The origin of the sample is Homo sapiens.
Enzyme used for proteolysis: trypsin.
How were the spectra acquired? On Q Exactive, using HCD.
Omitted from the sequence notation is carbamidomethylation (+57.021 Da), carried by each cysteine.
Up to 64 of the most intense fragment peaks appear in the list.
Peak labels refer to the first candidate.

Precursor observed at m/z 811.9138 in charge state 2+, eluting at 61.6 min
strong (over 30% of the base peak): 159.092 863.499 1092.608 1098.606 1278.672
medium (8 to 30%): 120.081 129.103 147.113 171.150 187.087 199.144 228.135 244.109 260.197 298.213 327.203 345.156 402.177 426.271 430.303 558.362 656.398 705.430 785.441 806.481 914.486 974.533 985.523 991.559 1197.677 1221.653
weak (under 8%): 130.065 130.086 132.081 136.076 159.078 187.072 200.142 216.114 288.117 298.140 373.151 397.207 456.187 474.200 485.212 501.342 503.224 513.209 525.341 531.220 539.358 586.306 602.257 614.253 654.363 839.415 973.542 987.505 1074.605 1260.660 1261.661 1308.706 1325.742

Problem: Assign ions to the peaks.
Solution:
* 147.113 = y1 +K
* 260.197 = y2 +L
* 430.303 = y4 +GL
* 501.342 = y5 +A
* 558.362 = y6 +G
* 705.430 = y7 +F
* 806.481 = y8 +T
* 863.499 = y9 +G
* 991.559 = y10 +Q
* 1092.608 = y11 +T
* 1221.653 = y12 +E
* 1278.672 = y13 +G
* 159.078 = b2 +TG
* 345.156 = b3 +W
* 402.177 = b4 +G
* 531.220 = b5 +E
* 129.103 = y1-H2O
* 130.086 = y1-NH3
* 973.542 = y10-H2O
* 974.533 = y10-NH3
* 1074.605 = y11-H2O
* 1260.660 = y13-H2O
* 513.209 = b5-H2O
* 614.253 = b6-H2O
* 503.224 = a5
* 187.072 = int. GE
* 216.114 = int. GW-CO
* 244.109 = int. GW
* 288.117 = int. GET
* 373.151 = int. WGE
* 474.200 = int. WGET
* 120.081 = F immonium
* 159.092 = W immonium
* 1261.661 = y13-H2O isotope

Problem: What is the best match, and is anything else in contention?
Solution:
1. TGWGETQGTFGAGLLK | 99%